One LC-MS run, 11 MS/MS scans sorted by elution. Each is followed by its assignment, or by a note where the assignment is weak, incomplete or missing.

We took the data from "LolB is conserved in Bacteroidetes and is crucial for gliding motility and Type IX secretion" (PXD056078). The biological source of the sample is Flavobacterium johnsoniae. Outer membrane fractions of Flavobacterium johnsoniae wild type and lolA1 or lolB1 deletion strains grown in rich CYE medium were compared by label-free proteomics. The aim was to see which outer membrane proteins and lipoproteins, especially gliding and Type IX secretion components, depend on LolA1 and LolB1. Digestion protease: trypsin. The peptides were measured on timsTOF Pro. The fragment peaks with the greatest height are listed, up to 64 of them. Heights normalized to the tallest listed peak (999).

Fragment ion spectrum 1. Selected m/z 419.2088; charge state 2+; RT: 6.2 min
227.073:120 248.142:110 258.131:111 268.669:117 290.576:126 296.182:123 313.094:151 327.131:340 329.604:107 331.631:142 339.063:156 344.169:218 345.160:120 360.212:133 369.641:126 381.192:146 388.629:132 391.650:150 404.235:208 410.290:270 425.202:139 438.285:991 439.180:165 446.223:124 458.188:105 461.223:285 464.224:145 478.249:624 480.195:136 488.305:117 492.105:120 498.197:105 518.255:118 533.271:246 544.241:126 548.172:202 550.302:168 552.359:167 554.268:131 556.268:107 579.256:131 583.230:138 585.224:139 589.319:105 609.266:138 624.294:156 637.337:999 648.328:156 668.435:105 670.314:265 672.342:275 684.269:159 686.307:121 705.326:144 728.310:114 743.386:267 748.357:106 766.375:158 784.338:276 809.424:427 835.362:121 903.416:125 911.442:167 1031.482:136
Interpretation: AESQQFK [strong, 90%]
Monoisotopic mass: 836.4028 Da | Error: +0.3 ppm | Backbone bonds with an ion: 4 of 6 | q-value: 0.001 | Protein: Alpha-amylase (SAMN05444388_11338, A0A1M5U864) | Residues: 33-39 | Organism: Flavobacterium johnsoniae
Ions assigned: {"y4-NH3": 533.271, "b5": 544.241, "y4": 550.302, "y5": 637.337, "y6-H2O": 748.357, "y6": 766.375}

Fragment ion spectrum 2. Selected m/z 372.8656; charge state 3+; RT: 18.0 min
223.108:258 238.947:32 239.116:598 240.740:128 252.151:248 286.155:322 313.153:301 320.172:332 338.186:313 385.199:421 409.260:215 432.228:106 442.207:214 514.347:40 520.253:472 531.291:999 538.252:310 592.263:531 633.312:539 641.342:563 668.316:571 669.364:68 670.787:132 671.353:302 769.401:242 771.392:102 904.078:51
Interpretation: TFVTHVAEGR [strong, 90%]
Monoisotopic mass: 1115.5724 Da | Error: +2.3 ppm | Backbone bonds with an ion: 3 of 9 | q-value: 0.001
Ions assigned: {"y7++": 385.199, "y4": 432.228, "y5": 531.291, "y7": 769.401}

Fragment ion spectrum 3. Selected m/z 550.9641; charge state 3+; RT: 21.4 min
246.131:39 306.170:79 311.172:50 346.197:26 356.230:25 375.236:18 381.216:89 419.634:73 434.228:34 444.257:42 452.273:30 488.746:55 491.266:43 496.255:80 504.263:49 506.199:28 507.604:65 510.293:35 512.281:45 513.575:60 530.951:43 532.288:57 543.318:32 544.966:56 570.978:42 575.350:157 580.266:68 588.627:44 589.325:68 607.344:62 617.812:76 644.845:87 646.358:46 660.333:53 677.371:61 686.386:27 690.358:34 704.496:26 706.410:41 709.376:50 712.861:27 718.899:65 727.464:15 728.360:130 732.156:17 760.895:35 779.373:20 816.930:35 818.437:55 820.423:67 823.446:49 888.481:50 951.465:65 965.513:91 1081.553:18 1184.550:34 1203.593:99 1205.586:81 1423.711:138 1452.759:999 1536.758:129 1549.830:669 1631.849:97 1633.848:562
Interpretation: TPPRHPFNETVLSR [very strong, 99%]
Monoisotopic mass: 1649.8638 Da | Error: +4.0 ppm | Backbone bonds with an ion: 7 of 13 | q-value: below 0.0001 | Protein: N-acetyltransferase domain-containing protein (Fjoh_3436, A5FEB1) | Residues: 180-193 | Organism: Flavobacterium johnsoniae
Ions assigned: {"y3": 375.236, "prec-H2O+++": 544.966, "y5": 575.350, "b5": 589.325, "b6": 686.386, "y7": 818.437, "y8": 965.513, "y12": 1452.759, "y13": 1549.830}

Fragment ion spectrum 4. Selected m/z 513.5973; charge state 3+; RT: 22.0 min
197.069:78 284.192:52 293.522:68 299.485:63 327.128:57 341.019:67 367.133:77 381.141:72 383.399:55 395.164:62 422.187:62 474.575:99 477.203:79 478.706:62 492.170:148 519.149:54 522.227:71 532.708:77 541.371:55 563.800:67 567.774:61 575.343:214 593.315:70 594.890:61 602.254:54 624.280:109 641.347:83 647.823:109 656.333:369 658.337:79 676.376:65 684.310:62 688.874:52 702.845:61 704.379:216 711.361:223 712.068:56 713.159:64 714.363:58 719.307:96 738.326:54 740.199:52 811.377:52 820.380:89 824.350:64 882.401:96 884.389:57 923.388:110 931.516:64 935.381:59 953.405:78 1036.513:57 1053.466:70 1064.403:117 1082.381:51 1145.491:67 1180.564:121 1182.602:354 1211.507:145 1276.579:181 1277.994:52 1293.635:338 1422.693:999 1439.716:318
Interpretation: VQEGGHNIETDVIK [strong, 90%]
Monoisotopic mass: 1537.7736 Da | Error: -2.3 ppm | Backbone bonds with an ion: 6 of 13 | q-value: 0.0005 | Protein: Zeta toxin (BKM63_20440, A0A1J7BNZ8) | Residues: 120-133 | Organism: Flavobacterium johnsoniae
Ions assigned: {"y5": 575.343, "y12-NH3++": 647.823, "y12++": 656.333, "y6": 704.379, "y13-H2O++": 711.361, "y8": 931.516, "y11": 1182.602, "y12-H2O": 1293.635, "y13-NH3": 1422.693, "y13": 1439.716}

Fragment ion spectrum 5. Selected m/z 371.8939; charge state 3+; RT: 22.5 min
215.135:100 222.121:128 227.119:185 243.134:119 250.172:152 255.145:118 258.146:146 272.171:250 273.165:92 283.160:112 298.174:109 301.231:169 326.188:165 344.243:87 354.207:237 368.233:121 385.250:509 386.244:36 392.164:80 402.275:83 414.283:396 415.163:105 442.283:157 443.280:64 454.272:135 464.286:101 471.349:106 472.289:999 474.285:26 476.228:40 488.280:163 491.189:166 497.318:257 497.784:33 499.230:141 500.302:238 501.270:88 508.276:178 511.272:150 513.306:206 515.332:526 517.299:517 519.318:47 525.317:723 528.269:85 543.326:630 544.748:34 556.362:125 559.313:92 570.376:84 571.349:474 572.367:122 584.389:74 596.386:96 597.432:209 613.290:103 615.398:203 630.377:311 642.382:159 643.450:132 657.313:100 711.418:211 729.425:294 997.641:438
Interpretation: EKGISTLLPR [moderate, 75%]
Ions assigned: {"y2-NH3": 255.145, "b2": 258.146, "y2": 272.171, "y3-NH3": 368.233, "y3": 385.250, "b7": 729.425}

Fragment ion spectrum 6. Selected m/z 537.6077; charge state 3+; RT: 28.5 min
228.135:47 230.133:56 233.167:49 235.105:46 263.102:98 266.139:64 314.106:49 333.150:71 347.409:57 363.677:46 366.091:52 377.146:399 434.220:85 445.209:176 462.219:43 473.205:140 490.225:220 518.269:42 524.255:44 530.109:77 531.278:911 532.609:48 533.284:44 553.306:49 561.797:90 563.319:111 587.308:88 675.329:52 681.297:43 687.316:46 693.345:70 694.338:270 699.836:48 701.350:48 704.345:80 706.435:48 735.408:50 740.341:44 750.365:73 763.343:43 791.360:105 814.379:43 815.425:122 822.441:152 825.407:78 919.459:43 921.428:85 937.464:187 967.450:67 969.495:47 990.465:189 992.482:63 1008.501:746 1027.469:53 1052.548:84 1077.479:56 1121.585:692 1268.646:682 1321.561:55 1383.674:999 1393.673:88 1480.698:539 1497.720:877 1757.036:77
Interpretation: LNDFIADKYPGTEK [very strong, 99%]
Monoisotopic mass: 1609.7988 Da | Error: +1.5 ppm | Backbone bonds with an ion: 10 of 13 | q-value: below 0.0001 | Protein: Cytochrome c-type biogenesis protein CcsB (SAMN05444388_11031, A0A1M5SLW5) | Residues: 359-372 | Organism: Flavobacterium johnsoniae
Ions assigned: {"b2": 228.135, "DF-CO internal": 235.105, "DF internal": 263.102, "y5++": 266.139, "NDF internal": 377.146, "y4": 434.220, "b4-NH3": 473.205, "b4": 490.225, "y5": 531.278, "y6": 694.338, "y7": 822.441, "y8-H2O": 919.459, "y8": 937.464, "y9": 1008.501, "y10": 1121.585, "y11": 1268.646, "y12": 1383.674, "y13-NH3": 1480.698, "y13": 1497.720}

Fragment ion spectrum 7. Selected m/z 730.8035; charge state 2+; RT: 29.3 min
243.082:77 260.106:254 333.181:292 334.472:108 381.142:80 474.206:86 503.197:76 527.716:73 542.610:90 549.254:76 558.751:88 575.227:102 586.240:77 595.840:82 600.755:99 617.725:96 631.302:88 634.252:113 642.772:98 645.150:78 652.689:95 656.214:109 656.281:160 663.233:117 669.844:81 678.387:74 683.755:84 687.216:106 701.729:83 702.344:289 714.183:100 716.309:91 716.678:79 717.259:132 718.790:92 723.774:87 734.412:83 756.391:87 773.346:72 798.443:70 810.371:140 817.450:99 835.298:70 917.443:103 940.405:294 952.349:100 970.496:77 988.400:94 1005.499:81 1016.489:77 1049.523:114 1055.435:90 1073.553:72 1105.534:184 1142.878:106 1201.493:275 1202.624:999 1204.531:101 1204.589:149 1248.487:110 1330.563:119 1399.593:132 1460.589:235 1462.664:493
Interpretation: MQFDENFSEGEK [strong, 90%]
Monoisotopic mass: 1459.5926 Da | Error: -0.1 ppm | Backbone bonds with an ion: 5 of 11 | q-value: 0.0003
Ions assigned: {"b2-NH3": 243.082, "b2": 260.106, "y3": 333.181, "y9++": 527.716, "y5": 549.254, "y11-H2O++": 656.281, "y7": 810.371, "y10": 1201.493}

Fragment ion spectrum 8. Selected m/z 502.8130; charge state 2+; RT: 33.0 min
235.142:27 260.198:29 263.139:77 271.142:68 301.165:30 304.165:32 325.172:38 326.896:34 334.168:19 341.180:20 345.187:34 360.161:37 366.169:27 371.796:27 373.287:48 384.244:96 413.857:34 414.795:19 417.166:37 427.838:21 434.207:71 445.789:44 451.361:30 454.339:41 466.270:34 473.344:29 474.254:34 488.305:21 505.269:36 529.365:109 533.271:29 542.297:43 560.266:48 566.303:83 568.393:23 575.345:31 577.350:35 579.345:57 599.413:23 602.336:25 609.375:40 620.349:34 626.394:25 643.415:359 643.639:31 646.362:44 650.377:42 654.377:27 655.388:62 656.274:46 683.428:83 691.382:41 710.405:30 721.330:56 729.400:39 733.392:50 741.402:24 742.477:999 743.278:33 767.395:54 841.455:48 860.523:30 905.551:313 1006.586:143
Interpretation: VYVNGVLLK [very strong, 99%]
Monoisotopic mass: 1003.6066 Da | Error: +4.8 ppm | Backbone bonds with an ion: 7 of 8 | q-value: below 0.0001
Ions assigned: {"a2": 235.142, "y2": 260.198, "b2": 263.139, "VNG internal": 271.142, "y3": 373.287, "YVNG internal": 434.207, "y4-H2O": 454.339, "y5": 529.365, "b5": 533.271, "y6-NH3": 626.394, "y6": 643.415, "y7": 742.477, "y8": 905.551}

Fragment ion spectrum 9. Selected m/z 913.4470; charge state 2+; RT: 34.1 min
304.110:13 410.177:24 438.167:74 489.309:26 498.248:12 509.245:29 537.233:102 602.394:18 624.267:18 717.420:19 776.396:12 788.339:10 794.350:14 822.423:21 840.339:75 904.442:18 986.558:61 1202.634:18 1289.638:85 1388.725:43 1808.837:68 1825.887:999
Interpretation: (pyro)-QYYVSDTPTADIKDVK [very strong, 99%]
Monoisotopic mass: 1824.8782 Da | Error: +0.7 ppm | Backbone bonds with an ion: 8 of 15 | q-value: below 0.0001 | Protein: Peptidase M1 membrane alanine aminopeptidase domain-containing protein (SAMN05444388_101130, A0A1M5FVS1) | Residues: 584-599 | Organism: Flavobacterium johnsoniae
Ions assigned: {"a3": 410.177, "b3": 438.167, "y4": 489.309, "b4": 537.233, "y5": 602.394, "b5": 624.267, "y6": 717.420, "y14++": 776.396, "b7": 840.339, "prec-H2O++": 904.442, "y9": 986.558, "y11": 1202.634, "y12": 1289.638, "y13": 1388.725, "prec": 1825.887}

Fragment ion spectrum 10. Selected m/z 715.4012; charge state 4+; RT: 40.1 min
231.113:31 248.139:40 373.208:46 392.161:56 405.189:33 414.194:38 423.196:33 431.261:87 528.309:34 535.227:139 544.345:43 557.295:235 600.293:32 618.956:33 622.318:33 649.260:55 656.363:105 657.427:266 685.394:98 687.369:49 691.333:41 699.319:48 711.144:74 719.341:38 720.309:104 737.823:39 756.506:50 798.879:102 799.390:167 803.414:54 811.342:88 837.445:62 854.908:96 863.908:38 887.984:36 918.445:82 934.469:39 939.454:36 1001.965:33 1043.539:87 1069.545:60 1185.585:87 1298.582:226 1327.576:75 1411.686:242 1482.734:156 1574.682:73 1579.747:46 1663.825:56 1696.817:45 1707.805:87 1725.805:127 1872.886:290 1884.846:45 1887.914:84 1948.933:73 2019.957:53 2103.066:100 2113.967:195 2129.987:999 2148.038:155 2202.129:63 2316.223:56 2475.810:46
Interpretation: KVETNIIGKPFSTSNGVDNTVLIAVNK [weak, 60%]
Ions assigned: {"y4": 431.261, "y5": 544.345, "y6": 657.427, "b6": 685.394, "prec-NH3++++": 711.144, "y7": 756.506, "b16++": 837.445, "b20": 2103.066, "b21": 2202.129}

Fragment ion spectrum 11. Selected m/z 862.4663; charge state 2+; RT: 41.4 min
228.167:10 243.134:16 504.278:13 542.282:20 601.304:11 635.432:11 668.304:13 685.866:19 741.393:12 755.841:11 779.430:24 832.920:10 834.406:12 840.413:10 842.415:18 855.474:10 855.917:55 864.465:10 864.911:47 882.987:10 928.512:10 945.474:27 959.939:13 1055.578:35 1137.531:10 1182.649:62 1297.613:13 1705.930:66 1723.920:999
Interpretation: ELIADKGAFYLADAVK [weak, 60%]
Ions assigned: {"b2": 243.134, "b5": 542.282, "y7": 779.430, "y11": 1182.649, "prec": 1723.920}